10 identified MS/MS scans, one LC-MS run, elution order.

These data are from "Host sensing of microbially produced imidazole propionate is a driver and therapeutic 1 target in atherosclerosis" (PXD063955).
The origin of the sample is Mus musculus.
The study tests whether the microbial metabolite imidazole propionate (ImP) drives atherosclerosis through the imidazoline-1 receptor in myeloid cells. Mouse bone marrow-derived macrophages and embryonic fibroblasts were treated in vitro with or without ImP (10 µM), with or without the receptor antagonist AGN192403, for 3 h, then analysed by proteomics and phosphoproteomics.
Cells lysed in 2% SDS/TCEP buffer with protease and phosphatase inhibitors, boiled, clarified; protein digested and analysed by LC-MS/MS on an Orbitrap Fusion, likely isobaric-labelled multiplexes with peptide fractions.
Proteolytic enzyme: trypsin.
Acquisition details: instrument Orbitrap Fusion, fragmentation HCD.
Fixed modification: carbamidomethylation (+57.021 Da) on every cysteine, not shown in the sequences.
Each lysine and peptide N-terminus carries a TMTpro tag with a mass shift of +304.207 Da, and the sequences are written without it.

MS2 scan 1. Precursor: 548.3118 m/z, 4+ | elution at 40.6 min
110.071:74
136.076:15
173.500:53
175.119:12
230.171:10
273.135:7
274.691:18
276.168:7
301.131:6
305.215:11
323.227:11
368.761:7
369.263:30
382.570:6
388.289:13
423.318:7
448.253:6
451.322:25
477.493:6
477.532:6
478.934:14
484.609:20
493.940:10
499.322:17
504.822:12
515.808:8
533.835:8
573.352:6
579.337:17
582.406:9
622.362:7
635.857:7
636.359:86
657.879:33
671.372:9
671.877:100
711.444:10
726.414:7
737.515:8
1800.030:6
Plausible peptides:
1. KPYCNAHYPK: 99%
Peak identities: 451.322 (y1); 274.691 (y2^2); 711.444 (y3); 737.515 (b1); 369.263 (b1^2); 499.322 (b3^2); 579.337 (b4^2); 636.359 (b5^2); 671.877 (b6^2); 493.940 (b7^3); 273.135 (internal-HY-CO); 301.131 (internal-HY); 110.071 (immonium H); 136.076 (immonium Y); 305.215 (intact tag)

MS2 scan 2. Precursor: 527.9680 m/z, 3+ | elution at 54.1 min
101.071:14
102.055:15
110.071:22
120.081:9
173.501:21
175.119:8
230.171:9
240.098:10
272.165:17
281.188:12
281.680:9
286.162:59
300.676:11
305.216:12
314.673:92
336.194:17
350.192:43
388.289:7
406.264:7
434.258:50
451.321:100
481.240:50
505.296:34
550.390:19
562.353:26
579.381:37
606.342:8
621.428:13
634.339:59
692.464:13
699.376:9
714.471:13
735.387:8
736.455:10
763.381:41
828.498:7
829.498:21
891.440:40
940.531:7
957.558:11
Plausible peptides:
1. EHGAFDAVK: 99%
Peak identities: 451.321 (y1); 550.390 (y2); 621.428 (y3); 736.455 (y4); 434.258 (b1); 286.162 (b2^2); 314.673 (b3^2); 699.376 (b4); 350.192 (b4^2); 481.240 (b6^2); 406.264 (a1); 102.055 (immonium E); 110.071 (immonium H); 120.081 (immonium F); 305.216 (intact tag)
Looks chimeric with: EAEEQLQK [z=3] - 505.296 (b2); 579.381 (y2); 634.339 (b3); 692.464 (y3); 763.381 (b4); 891.440 (b5)

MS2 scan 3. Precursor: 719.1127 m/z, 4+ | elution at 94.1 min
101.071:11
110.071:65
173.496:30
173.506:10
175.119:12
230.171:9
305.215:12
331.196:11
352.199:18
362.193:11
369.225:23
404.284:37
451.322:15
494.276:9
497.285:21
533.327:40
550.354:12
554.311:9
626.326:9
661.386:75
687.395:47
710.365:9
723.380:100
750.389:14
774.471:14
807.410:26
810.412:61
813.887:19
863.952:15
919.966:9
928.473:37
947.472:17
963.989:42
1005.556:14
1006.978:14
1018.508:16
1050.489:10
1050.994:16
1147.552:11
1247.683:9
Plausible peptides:
1. VEQLSSGLEHDNLEAHSPEQPPR: 99%
Peak identities: 175.119 (y1); 369.225 (y3); 497.285 (y4); 626.326 (y5); 723.380 (y6); 362.193 (y6^2); 810.412 (y7); 947.472 (y8); 1018.508 (y9); 1147.552 (y10); 813.887 (y14^2); 1006.978 (y18^2); 1050.489 (y19^2); 404.284 (b1); 533.327 (b2); 661.386 (b3); 774.471 (b4); 1005.556 (b7); 1247.683 (b9); 750.389 (b11^2); 807.410 (b12^2); 863.952 (b13^2); 928.473 (b14^2); 963.989 (b15^2); 352.199 (y3-NH3); 919.966 (b14-NH3^2); 101.071 (immonium Q); 110.071 (immonium H); 305.215 (intact tag); 1050.994 (y19^2 isotope)

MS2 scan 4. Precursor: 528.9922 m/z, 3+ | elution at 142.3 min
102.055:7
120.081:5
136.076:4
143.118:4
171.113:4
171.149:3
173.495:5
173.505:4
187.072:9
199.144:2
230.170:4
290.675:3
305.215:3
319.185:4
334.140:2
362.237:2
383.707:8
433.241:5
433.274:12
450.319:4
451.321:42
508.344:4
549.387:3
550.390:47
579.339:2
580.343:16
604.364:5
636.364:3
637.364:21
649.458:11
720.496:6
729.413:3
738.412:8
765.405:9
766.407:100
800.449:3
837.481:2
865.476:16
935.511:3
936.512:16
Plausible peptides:
1. GAFGEVAVVK: 99%
Peak identities: 451.321 (y1); 550.390 (y2); 649.458 (y3); 720.496 (y4); 362.237 (b1); 433.274 (b2); 580.343 (b3); 637.364 (b4); 766.407 (b5); 865.476 (b6); 936.512 (b7); 738.412 (a5); 837.481 (a6); 143.118 (internal-VA-CO); 171.113 (internal-VA); 171.149 (internal-VV-CO); 187.072 (internal-GE); 199.144 (internal-VV); 334.140 (internal-FGE); 102.055 (immonium E); 120.081 (immonium F); 305.215 (intact tag)

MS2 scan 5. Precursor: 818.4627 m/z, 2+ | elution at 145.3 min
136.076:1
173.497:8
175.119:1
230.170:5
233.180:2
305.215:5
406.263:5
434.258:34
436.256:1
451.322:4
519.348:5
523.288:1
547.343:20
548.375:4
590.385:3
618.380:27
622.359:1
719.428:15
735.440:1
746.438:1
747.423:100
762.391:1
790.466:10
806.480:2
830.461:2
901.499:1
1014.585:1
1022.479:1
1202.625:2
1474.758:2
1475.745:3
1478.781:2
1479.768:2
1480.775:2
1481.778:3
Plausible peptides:
1. MSVLASYEK: 90%
Peak identities: 451.322 (y1); 830.461 (y4); 901.499 (y5); 1014.585 (y6); 436.256 (b1); 523.288 (b2); 622.359 (b3); 735.440 (b4); 806.480 (b5); 136.076 (immonium Y); 305.215 (intact tag)

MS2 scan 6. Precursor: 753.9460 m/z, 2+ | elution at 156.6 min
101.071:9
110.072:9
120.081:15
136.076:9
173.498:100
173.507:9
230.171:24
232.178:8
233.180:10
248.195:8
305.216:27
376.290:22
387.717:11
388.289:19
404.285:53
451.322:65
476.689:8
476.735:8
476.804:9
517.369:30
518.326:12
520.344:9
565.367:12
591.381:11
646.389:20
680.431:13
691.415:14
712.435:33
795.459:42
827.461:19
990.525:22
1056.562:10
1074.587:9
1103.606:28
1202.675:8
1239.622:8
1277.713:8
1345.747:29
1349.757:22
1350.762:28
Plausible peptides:
1. VLYDFNK: 99%
Peak identities: 451.322 (y1); 565.367 (y2); 712.435 (y3); 827.461 (y4); 990.525 (y5); 1103.606 (y6); 404.285 (b1); 517.369 (b2); 680.431 (b3); 795.459 (b4); 1056.562 (b6); 376.290 (a1); 120.081 (immonium F); 136.076 (immonium Y); 305.216 (intact tag)

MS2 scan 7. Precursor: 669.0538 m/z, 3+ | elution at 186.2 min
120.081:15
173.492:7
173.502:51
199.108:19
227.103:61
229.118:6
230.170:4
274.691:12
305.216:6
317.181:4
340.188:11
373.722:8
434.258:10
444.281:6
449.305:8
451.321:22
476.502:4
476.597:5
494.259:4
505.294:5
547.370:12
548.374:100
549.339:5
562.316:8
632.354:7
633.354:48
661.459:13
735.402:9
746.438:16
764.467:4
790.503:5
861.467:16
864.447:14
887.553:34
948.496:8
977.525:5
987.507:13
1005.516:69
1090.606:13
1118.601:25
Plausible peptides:
1. EAGALDSGIPELPK: 99%
Peak identities: 451.321 (y1); 548.374 (y2); 274.691 (y2^2); 661.459 (y3); 790.503 (y4); 887.553 (y5); 444.281 (y5^2); 434.258 (b1); 505.294 (b2); 562.316 (b3); 633.354 (b4); 746.438 (b5); 861.467 (b6); 948.496 (b7); 1005.516 (b8); 1118.601 (b9); 987.507 (b8-H2O); 977.525 (a8); 1090.606 (a9); 199.108 (internal-PE-CO); 227.103 (internal-PE); 229.118 (internal-LD); 340.188 (internal-IPE); 305.216 (intact tag)

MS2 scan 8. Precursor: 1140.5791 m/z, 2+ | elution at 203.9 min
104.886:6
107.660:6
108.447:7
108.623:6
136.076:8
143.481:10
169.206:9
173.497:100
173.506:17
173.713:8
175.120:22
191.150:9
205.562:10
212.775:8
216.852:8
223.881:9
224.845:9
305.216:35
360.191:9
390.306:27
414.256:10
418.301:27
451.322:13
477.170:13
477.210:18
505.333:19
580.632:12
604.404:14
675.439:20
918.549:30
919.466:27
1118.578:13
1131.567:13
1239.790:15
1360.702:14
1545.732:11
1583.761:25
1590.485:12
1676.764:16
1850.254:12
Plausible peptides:
1. LSVACFYGGTPYGGQIER via the M+1 peak: 85%
Peak identities: 175.120 (y1); 919.466 (y8); 418.301 (b1); 505.333 (b2); 604.404 (b3); 675.439 (b4); 1360.702 (b10); 390.306 (a1); 1131.567 (precursor-NH3^2); 136.076 (immonium Y); 305.216 (intact tag)

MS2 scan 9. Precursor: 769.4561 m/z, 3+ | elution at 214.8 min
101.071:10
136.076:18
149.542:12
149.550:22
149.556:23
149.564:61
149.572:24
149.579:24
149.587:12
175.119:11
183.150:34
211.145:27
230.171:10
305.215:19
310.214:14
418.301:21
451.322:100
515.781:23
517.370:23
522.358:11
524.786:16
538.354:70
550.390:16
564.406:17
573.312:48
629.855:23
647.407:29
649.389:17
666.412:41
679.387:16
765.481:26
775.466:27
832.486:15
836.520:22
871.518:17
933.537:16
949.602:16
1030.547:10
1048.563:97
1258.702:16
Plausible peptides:
1. ITQQGTDPLVLAVQSK: 99%
Peak identities: 451.322 (y1); 538.354 (y2); 666.412 (y3); 765.481 (y4); 836.520 (y5); 949.602 (y6); 418.301 (b1); 647.407 (b3); 775.466 (b4); 832.486 (b5); 933.537 (b6); 1048.563 (b7); 1258.702 (b9); 649.389 (y3-NH3); 1030.547 (b7-H2O); 183.150 (internal-PL-CO); 211.145 (internal-PL); 310.214 (internal-PLV); 101.071 (immonium Q); 305.215 (intact tag)

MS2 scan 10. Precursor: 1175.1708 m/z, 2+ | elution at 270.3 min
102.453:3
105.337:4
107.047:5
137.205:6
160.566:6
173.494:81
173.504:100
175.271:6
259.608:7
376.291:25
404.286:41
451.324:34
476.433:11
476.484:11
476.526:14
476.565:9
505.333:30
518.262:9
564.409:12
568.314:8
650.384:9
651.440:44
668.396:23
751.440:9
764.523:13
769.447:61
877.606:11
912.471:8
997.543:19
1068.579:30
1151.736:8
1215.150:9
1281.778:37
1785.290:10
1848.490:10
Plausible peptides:
1. VTYTPMAPGSYLISIK: 99%
Peak identities: 451.324 (y1); 564.409 (y2); 651.440 (y3); 764.523 (y4); 877.606 (y5); 1281.778 (y9); 404.286 (b1); 505.333 (b2); 668.396 (b3); 769.447 (b4); 997.543 (b6); 1068.579 (b7); 650.384 (b3-H2O); 751.440 (b4-H2O); 376.291 (a1); 518.262 (internal-PGSYL)